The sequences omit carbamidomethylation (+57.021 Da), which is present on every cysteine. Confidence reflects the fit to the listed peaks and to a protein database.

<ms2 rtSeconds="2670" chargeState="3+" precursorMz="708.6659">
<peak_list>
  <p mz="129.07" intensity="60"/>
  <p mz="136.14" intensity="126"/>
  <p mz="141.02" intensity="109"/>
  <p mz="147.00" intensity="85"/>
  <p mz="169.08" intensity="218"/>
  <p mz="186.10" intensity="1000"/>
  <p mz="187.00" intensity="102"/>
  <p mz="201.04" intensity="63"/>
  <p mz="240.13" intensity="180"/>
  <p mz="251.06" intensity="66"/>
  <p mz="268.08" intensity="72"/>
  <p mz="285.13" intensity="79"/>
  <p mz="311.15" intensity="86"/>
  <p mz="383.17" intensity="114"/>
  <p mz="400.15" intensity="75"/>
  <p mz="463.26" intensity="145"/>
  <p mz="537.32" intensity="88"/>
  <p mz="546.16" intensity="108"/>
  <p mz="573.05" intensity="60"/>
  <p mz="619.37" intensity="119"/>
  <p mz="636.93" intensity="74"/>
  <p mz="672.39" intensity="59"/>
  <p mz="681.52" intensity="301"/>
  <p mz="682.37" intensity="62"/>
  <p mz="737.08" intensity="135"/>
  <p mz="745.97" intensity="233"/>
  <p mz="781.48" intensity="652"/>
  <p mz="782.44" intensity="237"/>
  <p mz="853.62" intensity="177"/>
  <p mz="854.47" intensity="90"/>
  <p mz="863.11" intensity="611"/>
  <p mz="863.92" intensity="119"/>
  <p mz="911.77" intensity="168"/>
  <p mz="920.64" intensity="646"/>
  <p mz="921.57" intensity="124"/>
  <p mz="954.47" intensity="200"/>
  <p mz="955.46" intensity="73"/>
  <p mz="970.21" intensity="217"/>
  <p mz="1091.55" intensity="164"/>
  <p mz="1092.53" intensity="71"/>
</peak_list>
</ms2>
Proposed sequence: ANVDYAEAQAHTAYGVCGVK
ID confidence: 99%
Mods: only the fixed ones
Molecular formula: C91H138N26O31S
Calculated monoisotopic mass: 2122.9742 Da
Matched intensity: 81%
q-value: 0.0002
Observed mass: 2122.976 Da
Order not fixed by the main ion series: A1-N2, A8-A10, T12-A13, G15-V16, C17-V19
Identified fragments: y1-H2O (129.07), Imm-Y (136.14), y1 (147.00), b2-NH3 (169.08), b2 (186.10), b3-NH3 (268.08), b4-NH3 (383.17), b4 (400.15), y4 (463.26), y10-H2O 2+ (537.32), y10 2+ or b5-NH3 (546.16), y11-H2O 2+ (573.05), y6 (619.37), y13 2+ (681.52), y14-H2O 2+ (737.08), y14 2+ (745.97), y15 2+ (781.48), y7 (782.44), y16 2+ (863.11), b17 2+ or y17-H2O 2+ (911.77), y17 2+ (920.64), y9 (954.47), y9 iso1 (955.46), y18 2+ (970.21), y10 (1091.55), y10 iso1 (1092.53)

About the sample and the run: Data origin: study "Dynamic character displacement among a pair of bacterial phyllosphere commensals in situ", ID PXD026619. The study covers Rhizobium sp. Leaf68 and Sphingomonas sp. Leaf257. Proteins were subjected to digestion with trypsin. For these measurements the instrument was Orbitrap Fusion and fragmentation was done by HCD. Fragments were measured at unit resolution, so match them within 0.5 m/z.